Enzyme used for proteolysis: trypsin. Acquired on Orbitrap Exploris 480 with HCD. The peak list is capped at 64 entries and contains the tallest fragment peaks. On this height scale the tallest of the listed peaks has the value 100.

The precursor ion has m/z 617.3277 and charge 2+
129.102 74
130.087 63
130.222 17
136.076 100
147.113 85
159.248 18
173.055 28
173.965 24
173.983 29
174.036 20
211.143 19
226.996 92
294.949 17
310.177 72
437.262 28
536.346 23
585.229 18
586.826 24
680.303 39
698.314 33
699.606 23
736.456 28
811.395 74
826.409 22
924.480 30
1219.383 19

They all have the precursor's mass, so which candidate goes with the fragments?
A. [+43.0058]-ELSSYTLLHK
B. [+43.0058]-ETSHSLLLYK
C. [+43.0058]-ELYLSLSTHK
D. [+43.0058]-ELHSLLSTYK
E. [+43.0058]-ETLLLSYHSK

B

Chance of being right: 90%
Interpreted peaks:
147.113  y_1
310.177  y_2
536.346  y_4
736.456  y_6
437.262  y_7(2+)
173.055  b_1
585.229  b_5
698.314  b_6
811.395  b_7
924.480  b_8
129.102  y_1-H2O
130.087  y_1-NH3
680.303  b_6-H2O
136.076  imm. Y